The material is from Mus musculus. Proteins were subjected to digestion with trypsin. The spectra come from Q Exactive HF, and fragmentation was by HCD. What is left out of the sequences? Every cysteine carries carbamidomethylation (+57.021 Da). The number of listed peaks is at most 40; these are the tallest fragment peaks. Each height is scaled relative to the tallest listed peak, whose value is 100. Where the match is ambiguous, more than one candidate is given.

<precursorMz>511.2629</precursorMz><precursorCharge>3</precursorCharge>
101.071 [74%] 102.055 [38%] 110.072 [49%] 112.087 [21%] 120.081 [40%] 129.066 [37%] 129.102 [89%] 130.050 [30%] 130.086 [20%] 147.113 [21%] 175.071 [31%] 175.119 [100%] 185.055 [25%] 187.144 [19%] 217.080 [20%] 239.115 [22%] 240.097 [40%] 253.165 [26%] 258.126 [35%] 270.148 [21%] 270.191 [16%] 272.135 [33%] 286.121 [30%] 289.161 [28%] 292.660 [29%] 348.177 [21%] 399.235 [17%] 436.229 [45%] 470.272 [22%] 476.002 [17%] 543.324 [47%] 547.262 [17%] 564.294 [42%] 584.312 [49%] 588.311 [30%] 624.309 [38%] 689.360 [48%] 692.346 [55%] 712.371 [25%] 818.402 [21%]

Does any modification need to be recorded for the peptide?
The answer is no.

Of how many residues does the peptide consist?
Residue count: 12.

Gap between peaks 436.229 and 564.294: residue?
The residue mass of glutamine (Q) is 128.059, which matches the gap of 128.065.

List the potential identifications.
LREANQQQQFNR
Confidence in the match: 99%

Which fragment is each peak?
[(175.119, "y1 +R"), (289.161, "y2 +N"), (436.229, "y3 +F"), (564.294, "y4 +Q"), (692.346, "y5 +Q"), (270.191, "b2 +LR"), (399.235, "b3 +E"), (470.272, "b4 +A"), (584.312, "b5 +N"), (292.660, "b5²⁺"), (712.371, "b6 +Q"), (272.135, "y2-NH3"), (547.262, "y4-NH3"), (253.165, "b2-NH3"), (348.177, "b6-NH3²⁺"), (101.071, "immonium Q"), (102.055, "immonium E"), (112.087, "immonium R-NH3"), (120.081, "immonium F")]

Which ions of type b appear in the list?
b2, b3, b4, b5 and b6.

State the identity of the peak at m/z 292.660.
At m/z 292.660 the ion is b5²⁺, which denotes the first 5 residues (LREAN), charge 2+.